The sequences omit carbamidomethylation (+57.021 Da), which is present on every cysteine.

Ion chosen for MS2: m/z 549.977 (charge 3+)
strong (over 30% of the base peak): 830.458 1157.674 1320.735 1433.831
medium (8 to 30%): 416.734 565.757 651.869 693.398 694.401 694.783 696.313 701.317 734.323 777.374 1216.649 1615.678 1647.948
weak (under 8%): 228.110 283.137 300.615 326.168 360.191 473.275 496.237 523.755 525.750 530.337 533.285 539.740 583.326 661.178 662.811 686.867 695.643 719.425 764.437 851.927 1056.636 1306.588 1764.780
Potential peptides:
1. DVIYTLIHYINKR: confident
Monoisotopic mass: 1646.9144 Da
Share of listed intensity explained: 51%
Bonds covered: 7 of 12
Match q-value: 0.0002
Protein match: Serine-protein kinase ATM (Atm, Q62388)
Protein positions: 1474-1486
Organism: Mus musculus
Precursor neutral mass: 1646.909 Da
Peak labels: y4 (530.337), y10-H2O++ (651.869), y5 (693.398), y6 (830.458), y8 (1056.636), y9 (1157.674), y10 (1320.735), y11 (1433.831)

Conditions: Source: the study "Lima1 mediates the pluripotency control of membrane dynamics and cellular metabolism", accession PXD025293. Taxon: Mus musculus. The sample: treatment: proximity-dependent biotinylation of Lima1 interactors; extract: anti-biotin antibody enrichment of biotinylated peptides. The protease used was trypsin. The mass spectrometer used for acquisition was timsTOF Pro. The peak lists were processed by MaxQuant, which moves fragments of known charge to their 1+ m/z.